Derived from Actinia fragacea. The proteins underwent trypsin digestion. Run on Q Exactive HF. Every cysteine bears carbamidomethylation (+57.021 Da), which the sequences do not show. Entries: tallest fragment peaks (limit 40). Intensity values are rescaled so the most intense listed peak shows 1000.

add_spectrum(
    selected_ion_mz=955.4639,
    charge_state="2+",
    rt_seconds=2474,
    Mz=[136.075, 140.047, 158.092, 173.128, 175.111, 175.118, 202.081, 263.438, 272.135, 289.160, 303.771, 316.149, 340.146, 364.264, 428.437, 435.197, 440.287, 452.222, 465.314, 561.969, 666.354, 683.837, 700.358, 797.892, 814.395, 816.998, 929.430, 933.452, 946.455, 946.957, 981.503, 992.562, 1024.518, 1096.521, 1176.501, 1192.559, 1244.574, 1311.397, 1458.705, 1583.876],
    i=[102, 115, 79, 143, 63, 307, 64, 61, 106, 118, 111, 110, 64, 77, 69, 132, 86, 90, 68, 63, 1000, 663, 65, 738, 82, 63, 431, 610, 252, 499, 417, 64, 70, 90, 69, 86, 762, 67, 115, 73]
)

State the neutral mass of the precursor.
1908.913 Da, where the mass equals 2 times (m/z − 1.00728).

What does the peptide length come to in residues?
The peptide is 16 residues long.

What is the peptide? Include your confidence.
#1 TVDIDRNDTVDTLYNR (high, 99%)

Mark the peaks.
136.075 [Imm-Y]; 158.092 [y1-17]; 173.128 [a2]; 175.118 [y1]; 272.135 [y2-17]; 289.160 [y2]; 316.149 [b3]; 435.197 [y3-17]; 452.222 [y3]; 666.354 [y5]; 683.837 [y11^2+]; 700.358 [b6]; 797.892 [y13^2+]; 814.395 [b7]; 929.430 [b8]; 946.455 [precursor-18^2+]; 946.957 [precursor-17^2+]; 981.503 [y8]; 1096.521 [y9]; 1192.559 [y10-18]; 1244.574 [b11]; 1458.705 [b13]